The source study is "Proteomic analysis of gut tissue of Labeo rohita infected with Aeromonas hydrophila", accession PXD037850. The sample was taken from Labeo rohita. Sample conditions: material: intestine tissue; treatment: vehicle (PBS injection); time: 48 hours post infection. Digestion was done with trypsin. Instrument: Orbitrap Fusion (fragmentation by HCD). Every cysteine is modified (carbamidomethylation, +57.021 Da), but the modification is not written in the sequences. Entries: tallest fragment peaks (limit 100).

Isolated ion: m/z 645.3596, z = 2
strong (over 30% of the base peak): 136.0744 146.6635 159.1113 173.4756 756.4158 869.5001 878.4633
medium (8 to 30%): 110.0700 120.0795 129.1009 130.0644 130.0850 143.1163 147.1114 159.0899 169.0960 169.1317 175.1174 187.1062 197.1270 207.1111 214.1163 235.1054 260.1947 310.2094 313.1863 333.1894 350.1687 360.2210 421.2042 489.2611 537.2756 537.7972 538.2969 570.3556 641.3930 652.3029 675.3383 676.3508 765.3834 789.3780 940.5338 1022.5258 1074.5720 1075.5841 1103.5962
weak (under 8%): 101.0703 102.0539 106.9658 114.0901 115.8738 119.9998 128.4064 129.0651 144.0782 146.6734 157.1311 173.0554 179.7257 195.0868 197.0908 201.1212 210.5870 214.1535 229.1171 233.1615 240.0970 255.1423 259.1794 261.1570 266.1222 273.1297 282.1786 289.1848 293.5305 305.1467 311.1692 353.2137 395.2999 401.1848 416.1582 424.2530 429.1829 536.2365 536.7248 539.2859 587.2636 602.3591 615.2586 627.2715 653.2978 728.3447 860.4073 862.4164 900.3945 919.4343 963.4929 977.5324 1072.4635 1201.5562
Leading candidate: SVYALDAPLAAAK
Assignment confidence: very high, 99%
Elemental formula: C59H96N14O18
Calculated monoisotopic mass: 1288.7027 Da
Error: +1.5 ppm
Explained intensity: 41%
Bonds covered: 9 of 12
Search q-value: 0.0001
From protein: Alanine--tRNA ligase (AARS, A0A498MDH5)
Position in protein: 1342-1354
Order not fixed by the main ion series: S1-V2, P8-L9
Explained peaks: 129.10: y1-H2O, 130.09: y1-NH3, 136.07: imm. Y, 147.11: y1, 159.11: a2, 169.10: b2-H2O, 187.11: b2, 201.12: y2-NH3, 214.12: internal AAA, 282.18: internal APL, 289.18: y3, 350.17: b3, 353.21: internal APLA, 360.22: y4, 421.20: b4, 424.25: internal PLAAA, 570.36: y6, 641.39: y7, 756.42: y8, 869.50: y9, 940.53: y10, 1103.60: y11
Likely also present: YAGHWLGDNGANWNDIK [z=3] - 235.11: b2, 260.19: y2, 429.18: b4, 489.26: y4, 615.26: b5, 675.34: y5, 728.34: b6, 789.38: y6, 900.39: b8